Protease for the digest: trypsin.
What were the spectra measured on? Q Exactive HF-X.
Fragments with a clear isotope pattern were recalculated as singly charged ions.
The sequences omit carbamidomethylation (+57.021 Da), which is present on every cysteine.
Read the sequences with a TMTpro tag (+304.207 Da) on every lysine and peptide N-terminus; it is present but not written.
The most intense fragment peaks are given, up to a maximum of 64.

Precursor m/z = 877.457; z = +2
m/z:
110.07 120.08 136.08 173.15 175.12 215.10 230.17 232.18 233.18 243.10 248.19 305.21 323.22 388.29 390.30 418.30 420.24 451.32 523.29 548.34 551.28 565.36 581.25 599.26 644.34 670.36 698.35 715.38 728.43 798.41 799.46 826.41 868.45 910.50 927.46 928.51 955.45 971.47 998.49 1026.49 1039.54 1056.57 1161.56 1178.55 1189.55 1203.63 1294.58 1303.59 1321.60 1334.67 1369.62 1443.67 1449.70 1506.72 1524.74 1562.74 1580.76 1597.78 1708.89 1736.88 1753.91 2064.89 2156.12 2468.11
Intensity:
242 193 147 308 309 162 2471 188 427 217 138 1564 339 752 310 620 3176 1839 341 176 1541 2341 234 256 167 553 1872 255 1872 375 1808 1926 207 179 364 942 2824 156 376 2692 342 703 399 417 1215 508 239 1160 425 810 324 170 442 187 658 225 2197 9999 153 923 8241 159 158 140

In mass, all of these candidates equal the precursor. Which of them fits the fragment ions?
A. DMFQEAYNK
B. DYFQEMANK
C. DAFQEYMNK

Answer: A, DMFQEAYNK.

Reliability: confident
Identified fragments: precursor 1753.91, b(1) 420.24, b(5) 955.45, b(6) 1026.49, y(2) 565.36, b(4) 826.41, b(3) 698.35, y(3) 728.43, y(1) 451.32, y(4) 799.46, whole tag 305.21, b(2) 551.28, b(7) 1189.55, b(8) 1303.59, y(5) 928.51, y(8) 1334.67, y(6) 1056.57, a(3) 670.36, y(7) 1203.63, a(7) 1161.56, a(6) 998.49, a(4) 798.41, a(5) 927.46, y(6)-NH3 1039.54, a(2) 523.29, precursor-H2O 2+ 868.45, imm F 120.08, y(5)-H2O 910.50, y(2)-NH3 548.34, imm Y 136.08